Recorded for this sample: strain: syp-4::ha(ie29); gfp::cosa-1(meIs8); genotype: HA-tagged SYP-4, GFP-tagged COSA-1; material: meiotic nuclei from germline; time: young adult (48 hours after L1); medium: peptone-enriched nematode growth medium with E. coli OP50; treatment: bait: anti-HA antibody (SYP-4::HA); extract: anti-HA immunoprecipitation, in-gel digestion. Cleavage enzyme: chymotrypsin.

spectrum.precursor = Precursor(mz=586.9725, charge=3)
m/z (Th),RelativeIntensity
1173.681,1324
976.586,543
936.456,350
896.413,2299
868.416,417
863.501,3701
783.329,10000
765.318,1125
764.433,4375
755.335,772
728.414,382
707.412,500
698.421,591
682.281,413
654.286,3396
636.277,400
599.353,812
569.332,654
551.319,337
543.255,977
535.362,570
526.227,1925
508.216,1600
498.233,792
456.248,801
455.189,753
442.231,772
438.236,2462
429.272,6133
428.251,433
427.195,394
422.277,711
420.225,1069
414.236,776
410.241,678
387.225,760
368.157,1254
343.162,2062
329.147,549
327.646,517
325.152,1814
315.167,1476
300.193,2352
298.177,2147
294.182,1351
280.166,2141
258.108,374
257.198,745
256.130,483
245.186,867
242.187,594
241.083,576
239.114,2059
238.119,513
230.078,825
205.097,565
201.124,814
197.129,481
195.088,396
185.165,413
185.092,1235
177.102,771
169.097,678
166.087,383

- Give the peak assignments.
  166.09: y1, 230.08: internal GGD, 239.11: b2, 242.19: internal LK, 257.20: internal KK, 258.11: internal QE, 294.18: y2, 327.65: b6^2, 329.15: internal AQE, 343.16: internal GGDL, 368.16: b3, 414.24: internal GDLK, 422.28: y3, 427.20: a4, 442.23: internal AQEI, 455.19: b4, 498.23: a5, 508.22: b5-18, 526.23: b5, 535.36: y4, 636.28: b6-18, 654.29: b6, 707.41: y6, 755.34: a7, 764.43: y7, 765.32: b7-18, 783.33: b7, 863.50: y8, 868.42: a8, 896.41: b8, 976.59: y9

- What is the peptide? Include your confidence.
  * THESAQEIVGGDLKKF	0.99

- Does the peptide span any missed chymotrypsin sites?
  The enzyme failed to cut after L13, giving a count of 1.

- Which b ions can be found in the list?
  b2, b3, b4, b5, b6, b7 and b8.

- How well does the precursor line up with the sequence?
  Calc. m/z 586.9722, error +0.5 ppm.